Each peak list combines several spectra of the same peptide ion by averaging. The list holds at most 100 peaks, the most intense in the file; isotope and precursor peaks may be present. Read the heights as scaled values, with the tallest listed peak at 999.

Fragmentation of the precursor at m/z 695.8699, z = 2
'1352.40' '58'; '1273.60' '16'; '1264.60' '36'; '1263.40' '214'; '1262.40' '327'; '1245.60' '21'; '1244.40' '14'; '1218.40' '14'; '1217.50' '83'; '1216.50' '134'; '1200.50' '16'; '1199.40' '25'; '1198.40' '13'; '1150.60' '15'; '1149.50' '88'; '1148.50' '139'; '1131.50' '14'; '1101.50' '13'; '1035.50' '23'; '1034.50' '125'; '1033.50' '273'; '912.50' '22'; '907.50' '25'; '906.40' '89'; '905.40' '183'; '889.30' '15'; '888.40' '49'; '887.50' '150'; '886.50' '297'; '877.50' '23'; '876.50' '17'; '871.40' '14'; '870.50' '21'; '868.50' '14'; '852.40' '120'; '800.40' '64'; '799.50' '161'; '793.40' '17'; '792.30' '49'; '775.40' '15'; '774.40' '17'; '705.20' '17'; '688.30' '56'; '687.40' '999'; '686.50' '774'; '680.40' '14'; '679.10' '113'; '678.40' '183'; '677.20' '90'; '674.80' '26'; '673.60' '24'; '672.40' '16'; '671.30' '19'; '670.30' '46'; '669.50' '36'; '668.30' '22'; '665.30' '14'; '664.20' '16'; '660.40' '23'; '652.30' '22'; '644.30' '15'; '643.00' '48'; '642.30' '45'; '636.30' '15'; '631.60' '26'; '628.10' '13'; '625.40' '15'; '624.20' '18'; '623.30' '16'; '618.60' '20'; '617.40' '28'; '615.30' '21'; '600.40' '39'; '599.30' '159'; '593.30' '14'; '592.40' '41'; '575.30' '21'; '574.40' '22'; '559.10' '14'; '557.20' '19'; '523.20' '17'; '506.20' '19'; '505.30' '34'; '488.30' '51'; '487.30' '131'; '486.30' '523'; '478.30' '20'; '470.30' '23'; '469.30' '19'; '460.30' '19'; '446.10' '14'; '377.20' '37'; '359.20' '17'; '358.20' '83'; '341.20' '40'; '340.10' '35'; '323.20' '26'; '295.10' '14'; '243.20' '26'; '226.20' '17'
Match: KNDFSISLPVDR
Confidence: very high, 99%
Calculated mass: 1389.7252 Da
Source protein: Chromosome partition protein MukF (mukF, P60293)
Species: Escherichia coli
Order taken from the database: P9-D11
Annotated peaks:
ion	m/z
y6	686.50
y4	486.30
y11	1262.40
y8	886.50
y9	1033.50
y11 13C	1263.40
b8	905.40
y7	799.50
y5	599.30
y10	1148.50
b11	1216.50
y9 13C	1034.50
b8 13C	906.40
y10 13C	1149.50
b11 13C	1217.50
b3	358.20
y7 13C	800.40
b7	792.30
b5	592.40
b3-NH3	341.20
y5 13C	600.40
b3-H2O	340.10
b4	505.30
b2	243.20
b11-NH3	1199.40
a8	877.50
b5-H2O	574.40
y6-H2O	668.30
y11-NH3	1245.60
b7 13C	793.40
b3 13C	359.20
b11-NH3 13C	1200.50
b5 13C	593.30

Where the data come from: Sampled organism(s): Escherichia coli. Which fragmentation method? CID. MS2 resolution: low (0.5 m/z tolerance).